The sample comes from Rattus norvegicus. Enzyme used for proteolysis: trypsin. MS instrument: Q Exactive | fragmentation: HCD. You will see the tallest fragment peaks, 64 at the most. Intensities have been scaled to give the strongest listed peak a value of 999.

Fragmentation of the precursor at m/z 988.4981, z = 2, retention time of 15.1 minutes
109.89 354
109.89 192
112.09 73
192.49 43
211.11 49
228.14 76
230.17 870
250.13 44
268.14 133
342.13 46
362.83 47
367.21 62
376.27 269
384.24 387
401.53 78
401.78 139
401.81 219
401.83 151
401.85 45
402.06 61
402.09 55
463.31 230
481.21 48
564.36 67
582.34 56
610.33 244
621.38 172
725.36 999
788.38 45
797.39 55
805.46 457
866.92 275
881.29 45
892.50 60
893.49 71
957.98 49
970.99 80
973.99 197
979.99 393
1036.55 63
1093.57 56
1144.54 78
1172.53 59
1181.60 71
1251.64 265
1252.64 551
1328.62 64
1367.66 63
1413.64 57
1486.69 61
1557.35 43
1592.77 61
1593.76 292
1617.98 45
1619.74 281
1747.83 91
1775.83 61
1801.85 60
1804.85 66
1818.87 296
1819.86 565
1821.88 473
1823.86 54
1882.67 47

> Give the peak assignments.
ion	m/z
y1 +K(+229.16)	376.27
y2 +S	463.31
y3 +T	564.36
y4 +G	621.38
y6 +PS	805.46
y7 +S	892.50
y9 +GS	1036.55
y10 +G	1093.57
y12 +AS	1251.64
y15 +PED	1592.77
b2 +VQ	228.14
b3 +R	384.24
b5 +PE	610.33
b6 +D	725.36
y15-NH3++	788.38
b2-NH3	211.11
b3-NH3	367.21
a5	582.34
prec-NH3++	979.99
int. PED	342.13
imm R-NH3	112.09
cleaved tag	230.17

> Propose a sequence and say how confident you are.
* VQRPEDASGGSSPSGTSK(+229.16) 0.99

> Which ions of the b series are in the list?
b2, b3, b5 and b6.

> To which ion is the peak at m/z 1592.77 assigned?
Peak m/z 1592.77 -> y15: the last 15 residues (PEDASGGSSPSGTSK), charge 1+.

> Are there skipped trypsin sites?
No.

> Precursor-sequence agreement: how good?
With a calculated m/z of 988.4978, the error comes to +0.4 ppm.